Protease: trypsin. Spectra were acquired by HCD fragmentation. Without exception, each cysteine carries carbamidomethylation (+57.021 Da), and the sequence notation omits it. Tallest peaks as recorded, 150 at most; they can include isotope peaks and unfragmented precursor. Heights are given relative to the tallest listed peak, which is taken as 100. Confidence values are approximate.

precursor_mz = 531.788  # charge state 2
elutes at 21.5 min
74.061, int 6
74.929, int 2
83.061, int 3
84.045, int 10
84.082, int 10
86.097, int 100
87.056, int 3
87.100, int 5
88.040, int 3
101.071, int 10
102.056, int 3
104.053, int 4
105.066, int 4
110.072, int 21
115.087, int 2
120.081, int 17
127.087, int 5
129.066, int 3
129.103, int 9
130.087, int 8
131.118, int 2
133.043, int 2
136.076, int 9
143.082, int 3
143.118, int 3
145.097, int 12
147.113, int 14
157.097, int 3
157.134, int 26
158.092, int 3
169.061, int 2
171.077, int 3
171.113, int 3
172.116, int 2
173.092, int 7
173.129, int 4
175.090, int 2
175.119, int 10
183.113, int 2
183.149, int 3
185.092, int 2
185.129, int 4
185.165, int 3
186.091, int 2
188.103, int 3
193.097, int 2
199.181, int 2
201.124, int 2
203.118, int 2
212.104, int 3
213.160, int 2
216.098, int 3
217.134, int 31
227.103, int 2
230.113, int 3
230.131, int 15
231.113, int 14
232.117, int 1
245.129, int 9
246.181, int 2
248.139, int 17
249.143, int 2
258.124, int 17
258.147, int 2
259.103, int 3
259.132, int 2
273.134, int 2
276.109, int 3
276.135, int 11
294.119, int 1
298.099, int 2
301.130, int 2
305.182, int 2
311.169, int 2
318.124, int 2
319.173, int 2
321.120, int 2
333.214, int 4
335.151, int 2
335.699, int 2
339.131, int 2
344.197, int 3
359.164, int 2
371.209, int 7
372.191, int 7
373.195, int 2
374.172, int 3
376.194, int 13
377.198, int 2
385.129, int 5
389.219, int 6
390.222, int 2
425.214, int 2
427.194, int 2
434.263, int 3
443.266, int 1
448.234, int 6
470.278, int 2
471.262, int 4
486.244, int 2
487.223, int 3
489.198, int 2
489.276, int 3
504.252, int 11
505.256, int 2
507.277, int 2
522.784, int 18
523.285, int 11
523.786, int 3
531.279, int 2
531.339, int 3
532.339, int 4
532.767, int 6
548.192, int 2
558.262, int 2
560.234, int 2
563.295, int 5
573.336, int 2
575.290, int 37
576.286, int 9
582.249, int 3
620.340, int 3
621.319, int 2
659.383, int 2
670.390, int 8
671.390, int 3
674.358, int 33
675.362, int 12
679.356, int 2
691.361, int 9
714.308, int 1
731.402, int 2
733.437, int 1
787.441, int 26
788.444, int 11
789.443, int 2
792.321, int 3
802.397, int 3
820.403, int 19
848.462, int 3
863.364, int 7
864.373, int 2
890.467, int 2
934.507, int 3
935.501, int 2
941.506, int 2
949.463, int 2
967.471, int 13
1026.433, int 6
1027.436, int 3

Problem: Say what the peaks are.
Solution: y1 175.119, y3 319.173, y4 376.194, y5 504.252, y6 575.290, y7 674.358, y8 787.441, y9 934.507, b2 276.135, b3 389.219, y1-17 158.092, y4-17 359.164, y5-18 486.244, y5-17 487.223, y6-17 558.262, b2-18 258.124, b3-18 371.209, b3-17 372.191, b4-18 470.278, b4-17 471.262, a1 101.071, a2 248.139, parent-18^2 522.784, int(VA-28) 143.118, int(VA) 171.113, int(IV-28) 185.165, int(IV) 213.160, Imm-Q-17 84.045, Imm-L/I 86.097, Imm-F 120.081, Imm-L/I iso1 87.100, a2 iso1 249.143, b3-17 iso1 373.195, y4 iso1 377.198, b3 iso1 390.222, y5 iso1 505.256, parent-18^2 iso1 523.285, parent-18^2 iso2 523.786, y7 iso1 675.362, y8 iso1 788.444, y8 iso2 789.443

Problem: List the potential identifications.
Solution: QFIVAQGGSR (0.99)